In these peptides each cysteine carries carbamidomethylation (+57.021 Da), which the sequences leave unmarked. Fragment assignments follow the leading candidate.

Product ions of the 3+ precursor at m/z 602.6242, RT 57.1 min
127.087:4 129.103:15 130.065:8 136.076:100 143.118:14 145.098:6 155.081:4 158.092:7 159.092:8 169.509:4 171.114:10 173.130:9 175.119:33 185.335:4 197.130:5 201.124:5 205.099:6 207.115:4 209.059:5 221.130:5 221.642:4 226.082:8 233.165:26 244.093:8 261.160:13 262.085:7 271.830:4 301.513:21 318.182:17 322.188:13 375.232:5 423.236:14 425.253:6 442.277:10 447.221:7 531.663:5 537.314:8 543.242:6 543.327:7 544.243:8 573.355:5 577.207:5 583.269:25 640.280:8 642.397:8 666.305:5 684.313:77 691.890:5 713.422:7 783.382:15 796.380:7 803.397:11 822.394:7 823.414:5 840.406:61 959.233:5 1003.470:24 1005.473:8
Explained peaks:
y1 +R: 175.119
y2 +F: 322.188
y3 +T: 423.236
y4 +C: 583.269
y5 +T: 684.313
y6 +V: 783.382
y7 +G: 840.406
y8 +Y: 1003.470
b2 +IF: 261.160
b3 +G: 318.182
b7: 803.397
y1-NH3: 158.092
y5-H2O: 666.305
y7-H2O: 822.394
b9-H2O: 1005.473
a2: 233.165
internal-GL-CO: 143.118
internal-GL: 171.114
internal-VT-CO: 173.130
internal-VT: 201.124
internal-FG: 205.099
internal-EN-H2O: 226.082
internal-EN: 244.093
internal-TC: 262.085
imm(Y): 136.076
Top candidate: IFGLENEYGVTCTFR (almost certain)
Modified residues: only the fixed ones
Mass error: +3.0 ppm
Cleavages seen: 10 of 14
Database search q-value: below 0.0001
Neutral mass: 1804.851 Da

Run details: organism=Streptomyces peucetius subsp. caesius. The digesting enzyme was trypsin. Fragmentation by HCD; spectra measured on Q Exactive HF.